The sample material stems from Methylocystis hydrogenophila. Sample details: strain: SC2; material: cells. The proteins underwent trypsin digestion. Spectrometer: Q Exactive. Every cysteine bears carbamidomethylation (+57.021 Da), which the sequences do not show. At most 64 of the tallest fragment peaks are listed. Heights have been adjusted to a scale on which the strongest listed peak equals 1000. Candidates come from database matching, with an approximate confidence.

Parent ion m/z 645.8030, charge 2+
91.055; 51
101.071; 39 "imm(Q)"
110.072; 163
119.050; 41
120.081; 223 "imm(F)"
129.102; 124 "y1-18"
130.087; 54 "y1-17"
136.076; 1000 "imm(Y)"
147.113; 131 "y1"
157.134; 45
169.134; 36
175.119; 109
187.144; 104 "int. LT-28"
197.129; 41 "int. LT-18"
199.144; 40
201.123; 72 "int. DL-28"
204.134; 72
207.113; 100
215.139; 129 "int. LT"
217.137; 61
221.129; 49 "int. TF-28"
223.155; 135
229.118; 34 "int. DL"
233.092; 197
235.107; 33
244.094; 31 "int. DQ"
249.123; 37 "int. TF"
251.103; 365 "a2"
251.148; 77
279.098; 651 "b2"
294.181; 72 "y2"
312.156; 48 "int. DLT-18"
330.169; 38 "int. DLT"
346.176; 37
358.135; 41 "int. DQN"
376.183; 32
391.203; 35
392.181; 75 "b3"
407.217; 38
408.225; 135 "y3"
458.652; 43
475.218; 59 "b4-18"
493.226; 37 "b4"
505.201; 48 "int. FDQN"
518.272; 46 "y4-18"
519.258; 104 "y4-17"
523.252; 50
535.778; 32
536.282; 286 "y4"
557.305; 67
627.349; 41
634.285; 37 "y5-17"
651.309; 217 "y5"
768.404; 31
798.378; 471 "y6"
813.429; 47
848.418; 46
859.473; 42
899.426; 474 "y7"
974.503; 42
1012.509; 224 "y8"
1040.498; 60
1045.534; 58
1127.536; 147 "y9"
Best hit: YDLTFDQNFK
Est. probability: 0.99
Molecular formula: C60H83N13O19
Monoisotopic mass: 1289.5928 Da
Error: -1.1 ppm
Bonds covered: 9 of 9
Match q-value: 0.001
From protein: PepSY domain-containing protein (F7D13_11900, A0ABX6ELN7)
Protein positions: 69-78
Neutral mass: 1289.591 Da
Specificity: one end was not made by the enzyme